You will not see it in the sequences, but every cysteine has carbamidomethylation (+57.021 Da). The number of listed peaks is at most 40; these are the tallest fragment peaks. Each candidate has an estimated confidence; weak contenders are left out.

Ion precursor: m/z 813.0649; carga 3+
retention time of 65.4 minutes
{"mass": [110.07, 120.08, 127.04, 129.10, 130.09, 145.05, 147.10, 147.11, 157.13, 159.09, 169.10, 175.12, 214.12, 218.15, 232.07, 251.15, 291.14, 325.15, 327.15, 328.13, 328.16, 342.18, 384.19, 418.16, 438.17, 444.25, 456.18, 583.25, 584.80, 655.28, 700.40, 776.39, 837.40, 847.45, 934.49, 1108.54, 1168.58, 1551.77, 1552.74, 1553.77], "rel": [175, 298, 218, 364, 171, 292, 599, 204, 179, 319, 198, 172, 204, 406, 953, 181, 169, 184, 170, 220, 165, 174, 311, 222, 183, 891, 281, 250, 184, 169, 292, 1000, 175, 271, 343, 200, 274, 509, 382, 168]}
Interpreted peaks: 147.11 y1; 218.15 y2; 444.25 y4; 700.40 y7; 934.49 y9; 1168.58 y11; 584.80 y11++; 1551.77 y15; 776.39 y15++; 129.10 y1-H2O; 130.09 y1-NH3; 328.13 b5-H2O; 456.18 b7-H2O; 655.28 b9-H2O; 169.10 internal-AP; 214.12 internal-AAA; 328.16 internal-GAQA; 342.18 internal-AQAA; 384.19 internal-PTGQ; 120.08 Imm-F
Peptide: GGSGSGAQAAAAPTGQSFSFGAKPEAK - 90%
PTMs: none
Elemental formula: C104H161N31O37
Calculated monoisotopic mass: 2436.1670 Da
Mass error: +2.4 ppm
Intensity explained: 55%
Bond coverage: 7 of 26
Precursor neutral mass: 2436.173 Da
Residues whose order the peaks leave open: G1-A12, P13-Q16, S17-F18, S19-F20, G21-K23, P24-E25

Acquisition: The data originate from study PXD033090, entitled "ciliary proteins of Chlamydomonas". The biological material was derived from Chlamydomonas reinhardtii. The sample: strain: 21gr (CC-1690, mt+); genotype: wild type; material: cilia. Protease for the digest: trypsin. Fragmentation by HCD; spectra measured on Q Exactive HF.